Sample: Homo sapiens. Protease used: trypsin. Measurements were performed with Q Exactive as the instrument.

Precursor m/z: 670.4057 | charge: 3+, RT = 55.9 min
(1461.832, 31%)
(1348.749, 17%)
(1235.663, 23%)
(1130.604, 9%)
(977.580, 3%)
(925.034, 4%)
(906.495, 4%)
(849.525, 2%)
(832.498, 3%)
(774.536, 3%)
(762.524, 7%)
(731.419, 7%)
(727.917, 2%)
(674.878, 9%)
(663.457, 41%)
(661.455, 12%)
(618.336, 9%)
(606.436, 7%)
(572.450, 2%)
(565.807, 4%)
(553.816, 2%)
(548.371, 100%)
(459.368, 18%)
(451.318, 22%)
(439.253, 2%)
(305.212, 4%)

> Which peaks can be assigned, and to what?
y1 = 451.32, y2 = 548.37, y3 = 661.46, y4 = 774.54, b5 = 849.53, b6 = 977.58, b7++ = 553.82, b8 = 1235.66, b8++ = 618.34, b9 = 1348.75, b9++ = 674.88, b10 = 1461.83, b10++ = 731.42, b5-NH3 = 832.50, intact tag = 305.21

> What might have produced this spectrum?
  [TMTpro]-RGFLAQEELLPK[TMTpro] (secure, 99%)